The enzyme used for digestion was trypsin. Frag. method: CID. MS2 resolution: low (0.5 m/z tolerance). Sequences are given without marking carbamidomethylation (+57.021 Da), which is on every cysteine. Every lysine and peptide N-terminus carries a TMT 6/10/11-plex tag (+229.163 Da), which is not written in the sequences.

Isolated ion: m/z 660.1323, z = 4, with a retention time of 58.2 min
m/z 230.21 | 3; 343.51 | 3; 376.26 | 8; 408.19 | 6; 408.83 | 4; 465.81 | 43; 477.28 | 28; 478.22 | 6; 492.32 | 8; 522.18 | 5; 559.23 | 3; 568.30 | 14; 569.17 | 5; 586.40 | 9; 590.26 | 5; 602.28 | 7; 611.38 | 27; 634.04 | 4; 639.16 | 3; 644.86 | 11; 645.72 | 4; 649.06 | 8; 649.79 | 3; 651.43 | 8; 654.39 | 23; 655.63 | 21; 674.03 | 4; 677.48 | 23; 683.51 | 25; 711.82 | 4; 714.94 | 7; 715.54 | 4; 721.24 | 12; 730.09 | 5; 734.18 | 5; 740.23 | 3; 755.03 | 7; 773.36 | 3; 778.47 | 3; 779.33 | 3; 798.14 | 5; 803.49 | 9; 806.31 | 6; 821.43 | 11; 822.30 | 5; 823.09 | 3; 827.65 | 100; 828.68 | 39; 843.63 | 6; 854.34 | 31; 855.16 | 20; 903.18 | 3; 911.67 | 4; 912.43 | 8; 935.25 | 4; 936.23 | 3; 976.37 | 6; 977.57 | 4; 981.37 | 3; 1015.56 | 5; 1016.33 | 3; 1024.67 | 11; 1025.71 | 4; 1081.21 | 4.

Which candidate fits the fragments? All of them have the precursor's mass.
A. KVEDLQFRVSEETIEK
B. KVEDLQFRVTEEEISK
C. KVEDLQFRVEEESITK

Answer: C

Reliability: 99%
What each peak is:
376.26,y1
477.28,y2
590.26,y3
677.48,y4
798.14,y11^2+
854.34,y12^2+
465.81,b4^2+
586.40,b6^2+
568.30,b10^3+
611.38,b11^3+
654.39,b12^3+
1024.67,b13^2+
683.51,b13^3+
1081.21,b14^2+
721.24,b14^3+
478.22,y2 isotope